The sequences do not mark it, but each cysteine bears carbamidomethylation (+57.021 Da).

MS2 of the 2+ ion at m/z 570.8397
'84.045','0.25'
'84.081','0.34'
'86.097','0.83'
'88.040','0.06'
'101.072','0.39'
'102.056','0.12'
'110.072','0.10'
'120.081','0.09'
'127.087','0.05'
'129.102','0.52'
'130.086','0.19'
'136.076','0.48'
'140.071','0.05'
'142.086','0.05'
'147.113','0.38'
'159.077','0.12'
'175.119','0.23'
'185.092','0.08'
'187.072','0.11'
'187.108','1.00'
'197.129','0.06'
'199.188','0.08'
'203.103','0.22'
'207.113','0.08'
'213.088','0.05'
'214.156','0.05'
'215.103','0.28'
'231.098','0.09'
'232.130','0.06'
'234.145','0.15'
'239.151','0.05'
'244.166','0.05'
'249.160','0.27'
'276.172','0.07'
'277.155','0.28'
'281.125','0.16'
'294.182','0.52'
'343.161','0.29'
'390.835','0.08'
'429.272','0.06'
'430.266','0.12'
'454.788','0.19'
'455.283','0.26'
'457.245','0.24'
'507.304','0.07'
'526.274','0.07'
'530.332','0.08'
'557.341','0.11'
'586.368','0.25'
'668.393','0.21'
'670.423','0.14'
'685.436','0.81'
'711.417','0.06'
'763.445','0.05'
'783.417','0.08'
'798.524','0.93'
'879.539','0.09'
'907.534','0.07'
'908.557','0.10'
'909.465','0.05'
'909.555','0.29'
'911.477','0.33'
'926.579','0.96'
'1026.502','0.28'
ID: DVQIVRPVSK [confident]
Chemical formula: C50H89N15O15; Calculated mass: 1139.6663 Da; Error: -1.2 ppm; Intensity explained: 62%; Bonds covered: 7 of 9; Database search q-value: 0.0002; Protein match: HD domain protein (FUT82_09355, A0A0B7GXJ2); Protein positions: 373-382; Order not fixed by the main ion series: D1-V2, P7-V8
Peak annotations:
- y1, 147.11
- y2, 234.15
- y4, 430.27
- y5, 586.37
- y6, 685.44
- y7, 798.52
- y8, 926.58
- b2, 215.10
- b3, 343.16
- b6, 711.42
- b8, 907.53
- y1-H2O, 129.10
- y1-NH3, 130.09
- y8-NH3, 909.56
- y8-H2O^2+, 454.79
- y8-NH3^2+, 455.28
- a1, 88.04
- a2, 187.11
- a8, 879.54
- internal PV, 197.13
- imm. Q-NH3, 84.05
- imm. K-NH3, 84.08
- imm. L/I, 86.10
- imm. Q, 101.07

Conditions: Sample conditions: organism: Treponema phagedenis; material: cell pellet. Protein cleavage by trypsin. Acquired on Q Exactive.